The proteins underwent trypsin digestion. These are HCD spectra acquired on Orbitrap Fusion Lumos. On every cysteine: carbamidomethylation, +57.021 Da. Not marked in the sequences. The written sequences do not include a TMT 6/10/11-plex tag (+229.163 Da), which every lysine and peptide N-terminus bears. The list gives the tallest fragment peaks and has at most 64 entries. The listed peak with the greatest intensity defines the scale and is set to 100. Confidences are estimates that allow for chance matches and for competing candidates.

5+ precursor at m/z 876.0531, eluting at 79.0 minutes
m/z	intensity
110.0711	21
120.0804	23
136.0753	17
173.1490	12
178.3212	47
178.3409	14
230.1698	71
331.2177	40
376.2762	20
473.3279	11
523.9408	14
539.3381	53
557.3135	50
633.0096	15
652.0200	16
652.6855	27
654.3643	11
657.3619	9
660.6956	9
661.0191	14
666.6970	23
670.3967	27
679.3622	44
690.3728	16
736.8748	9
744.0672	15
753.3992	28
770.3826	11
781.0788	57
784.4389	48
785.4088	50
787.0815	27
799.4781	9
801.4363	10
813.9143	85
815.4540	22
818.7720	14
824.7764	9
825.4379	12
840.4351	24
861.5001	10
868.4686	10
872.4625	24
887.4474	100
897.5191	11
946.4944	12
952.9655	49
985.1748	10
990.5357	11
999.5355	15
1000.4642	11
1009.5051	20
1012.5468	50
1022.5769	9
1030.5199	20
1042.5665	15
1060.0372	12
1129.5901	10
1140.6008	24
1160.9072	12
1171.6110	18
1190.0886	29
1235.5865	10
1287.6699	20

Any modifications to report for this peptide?
The answer is no.

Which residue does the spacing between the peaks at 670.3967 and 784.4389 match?
The gap is 114.0422, which matches asparagine (N), residue mass 114.0429.

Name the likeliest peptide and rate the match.
TPELNLDQFHDKTPYTIMFGPDKCGEDYK (99%)

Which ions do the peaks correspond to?
H immonium 110.0711, F immonium 120.0804, Y immonium 136.0753, tag ion 230.1698, b1 331.2177, y1 376.2762, y9(3+) 523.9408, y2 539.3381, b3 557.3135, b12(3+) 633.0096, y3 654.3643, b13(3+) 666.6970, b4 670.3967, y7(2+) 679.3622, y8(2+) 736.8748, b15(3+) 753.3992, b11(2+) 770.3826, b5 784.4389, y9(2+) 785.4088, b16(3+) 787.0815, y10(2+) 813.9143, b17(3+) 824.7764, y5 840.4351, b18(3+) 868.4686, p-H2O(5+) 872.4625, y11(2+) 887.4474, b6 897.5191, y18(3+) 946.4944, y12(2+) 952.9655, b13-H2O(2+) 990.5357, b13(2+) 999.5355, y6 1000.4642, y13(2+) 1009.5051, b7 1012.5468, y20(3+) 1030.5199, y14(2+) 1060.0372, b15(2+) 1129.5901, b8 1140.6008, b16-NH3(2+) 1171.6110, y16(2+) 1190.0886, b9 1287.6699

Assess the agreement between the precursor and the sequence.
The theoretical m/z is 876.0536, which gives an error of -0.6 ppm.